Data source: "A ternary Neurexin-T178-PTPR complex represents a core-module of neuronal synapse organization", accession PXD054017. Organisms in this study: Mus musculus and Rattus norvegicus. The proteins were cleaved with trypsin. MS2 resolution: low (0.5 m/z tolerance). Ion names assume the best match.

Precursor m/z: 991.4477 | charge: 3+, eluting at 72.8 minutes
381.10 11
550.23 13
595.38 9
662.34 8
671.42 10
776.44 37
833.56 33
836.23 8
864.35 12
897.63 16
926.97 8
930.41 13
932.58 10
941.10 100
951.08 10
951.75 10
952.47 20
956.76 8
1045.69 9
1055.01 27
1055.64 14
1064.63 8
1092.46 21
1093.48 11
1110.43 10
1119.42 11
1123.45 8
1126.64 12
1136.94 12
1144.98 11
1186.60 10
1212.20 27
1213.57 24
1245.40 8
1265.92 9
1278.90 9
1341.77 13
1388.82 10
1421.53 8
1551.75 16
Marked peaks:
381.10 → y3
550.23 → b5
595.38 → y5
671.42 → y12(2+)
776.44 → y14(2+)
833.56 → y15(2+)
836.23 → a7
864.35 → b7
897.63 → y16(2+)
941.10 → y17(2+)
952.47 → y8
1055.01 → y19(2+)
1092.46 → b9
1093.48 → b9 M+1
1126.64 → y10
1136.94 → y20(2+)
1212.20 → y21(2+)
1213.57 → y11
1341.77 → y12
1421.53 → b12
1551.75 → y14
Possible identities:
1) GSEYLC[+47.9847]YDLSQNPIQSSSDEITLSFK (high)
Intensity explained: 71% | Bonds covered: 13 of 25 | Precursor neutral mass: 2971.321 Da | Residues whose order the peaks leave open: G1-L5, D8-L9, P13-I14, D19-I21, T22-L23, S24-K26